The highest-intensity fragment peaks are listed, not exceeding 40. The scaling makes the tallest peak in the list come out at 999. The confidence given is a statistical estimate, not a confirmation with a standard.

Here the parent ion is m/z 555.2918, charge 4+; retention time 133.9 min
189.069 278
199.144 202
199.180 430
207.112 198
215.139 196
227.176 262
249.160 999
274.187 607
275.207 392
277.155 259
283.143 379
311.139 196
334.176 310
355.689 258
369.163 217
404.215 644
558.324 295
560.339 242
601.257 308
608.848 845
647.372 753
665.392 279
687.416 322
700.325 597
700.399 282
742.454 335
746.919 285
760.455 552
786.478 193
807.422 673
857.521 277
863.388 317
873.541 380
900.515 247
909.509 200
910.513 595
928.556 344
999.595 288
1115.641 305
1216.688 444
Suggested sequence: EERDAVYAGDIAAAVGLKDVR
Confidence: good
Molecular formula: C95H156N28O33; Explained intensity: 21%; Backbone bonds with an ion: 9 of 20; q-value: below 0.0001; Protein match: Elongation factor G (fusA-1, Q8KAG9); Protein positions: 372-392; Taxon: Chlorobaculum tepidum; Precursor neutral mass: 2217.138 Da
Explained peaks:
ion	m/z
y2	274.187
b5	601.257
y6	687.416
b6	700.325
y7	786.478
y8	857.521
b7	863.388
y9	928.556
y10	999.595
Probable second peptide in the scan: GIYLTGGGALLSGIDKK, 3+, precursor 554.99. Ions: y2 275.207, b3 334.176, y5 560.339, y6 647.372, y7 760.455, y8 873.541, y12 1115.641, y13 1216.688

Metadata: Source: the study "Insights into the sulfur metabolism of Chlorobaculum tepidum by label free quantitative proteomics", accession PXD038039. The analysed material came from Chlorobaculum tepidum TLS. Sample conditions: material: whole cell lysate; time: 40 hours post incubation. Digestion was done with trypsin. Peptide fragmentation: HCD.